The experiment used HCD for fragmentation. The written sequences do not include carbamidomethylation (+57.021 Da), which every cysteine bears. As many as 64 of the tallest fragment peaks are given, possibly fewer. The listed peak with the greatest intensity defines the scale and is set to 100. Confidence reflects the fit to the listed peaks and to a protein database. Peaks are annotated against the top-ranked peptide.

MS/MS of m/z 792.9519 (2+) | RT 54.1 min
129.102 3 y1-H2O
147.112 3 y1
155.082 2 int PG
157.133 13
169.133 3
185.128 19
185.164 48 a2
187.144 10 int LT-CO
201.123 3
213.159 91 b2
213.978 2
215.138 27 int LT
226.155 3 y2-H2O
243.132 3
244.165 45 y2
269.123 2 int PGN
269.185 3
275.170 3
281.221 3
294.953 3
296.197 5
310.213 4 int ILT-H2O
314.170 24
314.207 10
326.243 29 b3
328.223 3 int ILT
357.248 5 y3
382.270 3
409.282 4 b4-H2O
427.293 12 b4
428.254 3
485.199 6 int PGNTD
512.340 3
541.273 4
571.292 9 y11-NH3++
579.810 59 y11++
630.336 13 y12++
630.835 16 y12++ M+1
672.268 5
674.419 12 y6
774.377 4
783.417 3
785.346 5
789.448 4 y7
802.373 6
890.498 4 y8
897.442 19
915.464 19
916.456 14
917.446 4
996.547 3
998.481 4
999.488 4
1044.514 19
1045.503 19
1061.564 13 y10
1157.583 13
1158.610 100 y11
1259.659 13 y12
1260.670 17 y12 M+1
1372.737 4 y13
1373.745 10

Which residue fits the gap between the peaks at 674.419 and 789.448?
gap=115.029; residue=aspartate (D); residue mass=115.027

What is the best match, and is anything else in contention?
1. VILTPGNTDGFLLPK, near certain, 99%

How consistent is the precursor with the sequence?
Expected m/z 792.9534; deviation -1.9 ppm.